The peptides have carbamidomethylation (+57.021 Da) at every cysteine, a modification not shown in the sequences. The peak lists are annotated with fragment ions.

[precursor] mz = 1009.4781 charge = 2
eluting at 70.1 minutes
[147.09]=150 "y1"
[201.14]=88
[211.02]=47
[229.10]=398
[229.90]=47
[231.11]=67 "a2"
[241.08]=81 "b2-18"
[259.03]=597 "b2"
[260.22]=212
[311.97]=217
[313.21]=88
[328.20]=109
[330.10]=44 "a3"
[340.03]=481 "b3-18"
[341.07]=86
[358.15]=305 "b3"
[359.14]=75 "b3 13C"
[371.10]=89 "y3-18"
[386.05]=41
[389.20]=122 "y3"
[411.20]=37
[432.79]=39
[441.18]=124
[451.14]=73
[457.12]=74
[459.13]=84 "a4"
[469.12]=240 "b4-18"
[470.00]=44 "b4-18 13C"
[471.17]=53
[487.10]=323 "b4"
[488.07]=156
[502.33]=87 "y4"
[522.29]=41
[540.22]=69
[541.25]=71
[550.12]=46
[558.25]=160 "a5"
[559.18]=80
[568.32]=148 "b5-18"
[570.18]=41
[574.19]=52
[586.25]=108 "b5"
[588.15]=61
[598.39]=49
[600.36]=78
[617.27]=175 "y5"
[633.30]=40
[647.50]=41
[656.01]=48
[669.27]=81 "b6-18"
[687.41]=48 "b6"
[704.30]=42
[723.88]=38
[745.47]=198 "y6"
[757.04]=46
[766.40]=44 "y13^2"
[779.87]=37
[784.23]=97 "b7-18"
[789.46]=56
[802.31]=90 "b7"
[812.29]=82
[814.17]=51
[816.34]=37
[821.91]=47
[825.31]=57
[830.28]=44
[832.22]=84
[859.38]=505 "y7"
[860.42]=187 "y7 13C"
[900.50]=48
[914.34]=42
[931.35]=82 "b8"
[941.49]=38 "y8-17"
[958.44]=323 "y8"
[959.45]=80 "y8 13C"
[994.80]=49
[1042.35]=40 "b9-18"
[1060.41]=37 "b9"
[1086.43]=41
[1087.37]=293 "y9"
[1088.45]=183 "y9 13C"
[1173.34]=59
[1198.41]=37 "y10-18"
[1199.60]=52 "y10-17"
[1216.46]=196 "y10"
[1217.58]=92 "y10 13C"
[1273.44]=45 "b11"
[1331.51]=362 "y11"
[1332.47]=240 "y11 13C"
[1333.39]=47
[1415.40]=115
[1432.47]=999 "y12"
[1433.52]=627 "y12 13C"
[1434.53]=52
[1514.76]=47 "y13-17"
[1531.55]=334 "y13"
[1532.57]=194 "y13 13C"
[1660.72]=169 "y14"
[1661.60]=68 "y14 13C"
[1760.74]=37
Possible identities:
1) EEVEVTDEEVNQDLEIK (prob. 99%)
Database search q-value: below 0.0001; Protein match: Trigger factor (tig, D6GU56); Residues: 129-145; Taxon: Filifactor alocis; Order taken from the database: E15-I16

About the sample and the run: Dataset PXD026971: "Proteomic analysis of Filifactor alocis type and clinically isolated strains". The sample analysed here came from Filifactor alocis. Sample conditions: material: cells; medium: fastidious anaerobe agar; time: 3 days; extract: tryptic digest (PreOmics iST). Proteins were proteolysed with trypsin. Note that the data were acquired on Orbitrap Fusion with HCD fragmentation. Fragment tolerance: 0.5 m/z.